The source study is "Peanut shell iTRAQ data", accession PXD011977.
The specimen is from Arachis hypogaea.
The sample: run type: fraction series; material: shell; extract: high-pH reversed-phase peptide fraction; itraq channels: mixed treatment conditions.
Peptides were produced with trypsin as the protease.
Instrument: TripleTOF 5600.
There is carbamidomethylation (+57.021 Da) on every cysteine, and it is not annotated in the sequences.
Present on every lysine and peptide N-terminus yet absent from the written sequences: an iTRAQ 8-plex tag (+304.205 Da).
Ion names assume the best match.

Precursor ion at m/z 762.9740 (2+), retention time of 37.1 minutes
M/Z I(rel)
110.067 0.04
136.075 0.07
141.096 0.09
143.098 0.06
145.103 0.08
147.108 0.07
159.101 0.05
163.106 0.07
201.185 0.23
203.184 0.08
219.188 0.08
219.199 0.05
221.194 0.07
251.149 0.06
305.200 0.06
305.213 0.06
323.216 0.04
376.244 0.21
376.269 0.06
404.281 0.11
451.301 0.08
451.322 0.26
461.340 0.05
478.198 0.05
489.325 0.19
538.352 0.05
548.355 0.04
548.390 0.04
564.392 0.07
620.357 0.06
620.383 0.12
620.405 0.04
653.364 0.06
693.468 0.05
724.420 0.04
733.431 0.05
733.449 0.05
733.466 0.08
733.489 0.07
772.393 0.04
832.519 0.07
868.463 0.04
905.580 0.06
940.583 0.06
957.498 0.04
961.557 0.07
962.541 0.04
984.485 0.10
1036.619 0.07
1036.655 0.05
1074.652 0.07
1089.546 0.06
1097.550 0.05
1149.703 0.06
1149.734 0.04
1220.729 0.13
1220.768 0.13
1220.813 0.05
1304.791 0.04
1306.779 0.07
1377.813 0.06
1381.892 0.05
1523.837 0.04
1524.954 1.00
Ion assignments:
451.322,y1
564.392,y2
905.580,y5
1036.655,y6
1149.734,y7
376.244,b1
489.325,b2
620.383,b3
733.466,b4
832.519,b5
961.557,b6
1074.652,b7
461.340,a2
1524.954,parent
305.213,tag ion
Candidate sequences:
#1 AIMLVELK (almost certain, 99%)
Error: -15.5 ppm | Bond coverage: 7 of 7 | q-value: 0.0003 | Order not fixed by the main ion series: none